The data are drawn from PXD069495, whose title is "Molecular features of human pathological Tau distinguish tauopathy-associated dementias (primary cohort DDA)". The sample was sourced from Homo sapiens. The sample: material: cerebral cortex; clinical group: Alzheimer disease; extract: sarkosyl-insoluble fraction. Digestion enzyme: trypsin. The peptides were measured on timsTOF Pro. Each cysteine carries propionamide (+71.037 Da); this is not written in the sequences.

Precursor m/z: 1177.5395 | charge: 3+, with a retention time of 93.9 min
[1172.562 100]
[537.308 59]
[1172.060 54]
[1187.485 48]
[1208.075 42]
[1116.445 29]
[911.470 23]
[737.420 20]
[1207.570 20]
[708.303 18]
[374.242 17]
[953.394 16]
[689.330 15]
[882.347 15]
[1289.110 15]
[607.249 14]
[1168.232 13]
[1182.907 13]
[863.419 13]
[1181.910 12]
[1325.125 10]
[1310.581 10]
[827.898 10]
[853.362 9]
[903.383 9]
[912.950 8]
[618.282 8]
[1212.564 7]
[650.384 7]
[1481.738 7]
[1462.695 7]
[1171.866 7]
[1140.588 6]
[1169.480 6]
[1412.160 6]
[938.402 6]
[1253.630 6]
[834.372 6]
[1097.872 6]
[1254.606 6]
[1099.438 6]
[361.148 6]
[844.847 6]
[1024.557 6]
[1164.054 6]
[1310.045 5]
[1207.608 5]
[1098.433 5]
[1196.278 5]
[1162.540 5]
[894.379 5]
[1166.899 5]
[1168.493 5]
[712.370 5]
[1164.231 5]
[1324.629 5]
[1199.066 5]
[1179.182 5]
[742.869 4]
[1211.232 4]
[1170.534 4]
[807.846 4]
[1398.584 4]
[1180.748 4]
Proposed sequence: SSWVM[Oxidation]TCAYAPSGNYVACGGLDNICSIYNLK with an M+1 precursor (confidence 70%) / SSWVM[Oxidation]TCAYAPSGNYVACGGLDN[Deamidated]ICSIYNLK (confidence 10%) / SSWVM[Oxidation]TCAYAPSGN[Deamidated]YVACGGLDNICSIYNLK (confidence 10%)
Observed mass: 3529.597 Da (M+1 peak)
Ion assignments for the leading candidate: b3 = 361.148, y3 = 374.242, y4 = 537.308, b5 = 607.249, y5 = 650.384, b6 = 708.303, y12^2 = 712.370, y6 = 737.420, y14^2 = 827.898, y15^2 = 863.419, b7 = 882.347, y7 = 911.470, y16^2 = 912.950, b8 = 953.394, y8 = 1024.557, b9-H2O = 1098.433, b9-H2O M+1 = 1099.438, b9 = 1116.445, b10-H2O = 1169.480, y21^2 = 1172.060, y21^2 M+1 = 1172.562, b10 = 1187.485, y22-NH3^2 = 1199.066, y22^2 = 1207.570, y22^2 M+1 = 1208.075, y10 = 1253.630, y23^2 = 1289.110, y24^2 = 1324.629, y24^2 M+1 = 1325.125